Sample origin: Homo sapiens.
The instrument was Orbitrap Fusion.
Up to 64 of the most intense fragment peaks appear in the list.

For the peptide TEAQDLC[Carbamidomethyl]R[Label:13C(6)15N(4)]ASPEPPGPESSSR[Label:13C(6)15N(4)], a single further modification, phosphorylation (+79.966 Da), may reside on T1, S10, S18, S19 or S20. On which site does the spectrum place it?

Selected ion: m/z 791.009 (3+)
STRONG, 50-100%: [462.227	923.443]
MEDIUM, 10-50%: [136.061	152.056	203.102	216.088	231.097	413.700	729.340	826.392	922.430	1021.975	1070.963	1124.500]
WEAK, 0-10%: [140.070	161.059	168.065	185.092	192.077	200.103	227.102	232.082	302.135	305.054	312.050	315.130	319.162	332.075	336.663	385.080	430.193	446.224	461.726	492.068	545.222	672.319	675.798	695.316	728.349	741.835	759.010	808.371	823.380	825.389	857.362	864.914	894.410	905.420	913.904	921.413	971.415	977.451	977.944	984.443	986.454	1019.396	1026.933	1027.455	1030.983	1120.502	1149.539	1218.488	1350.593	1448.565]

TEAQDLC[Carbamidomethyl]R[Label:13C(6)15N(4)]AS[Phospho]PEPPGPESSSR[Label:13C(6)15N(4)], with S10 as the site. Putting the modification on S10 matches y8^2 at 413.700, y9^2 at 462.227 and y8 at 826.392; putting it on S18 does not. Placement on S10 fits b2 at 231.097, y17^2 at 971.415 and y19^2 at 1070.963; placement on T1 does not. y8^2 at 413.700, y9^2 at 462.227 and y8 at 826.392: consistent with S10, not with S19.

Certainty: 0.99
Ions assigned: 200.103 (AQ internal), 203.102 (a2), 227.102 (PE internal), 231.097 (b2), 302.135 (b3), 315.130 (AQD internal), 336.663 (y6^2), 413.700 (y8^2), 430.193 (b4), 446.224 (y4), 462.227 (y9^2), 545.222 (b5), 672.319 (y6), 675.798 (b12-H3PO4^2), 729.340 (y7), 826.392 (y8), 857.362 (y15^2), 864.914 (y16-H3PO4^2), 913.904 (y16^2), 922.430 (y17-H3PO4^2), 923.443 (y9), 971.415 (y17^2), 984.443 (b8), 986.454 (y18-H3PO4^2), 1021.975 (y19-H3PO4^2), 1026.933 (y18-NH3^2), 1070.963 (y19^2), 1124.500 (b10-H3PO4), 1149.539 (y11), 1350.593 (b12-H3PO4), 1448.565 (b12)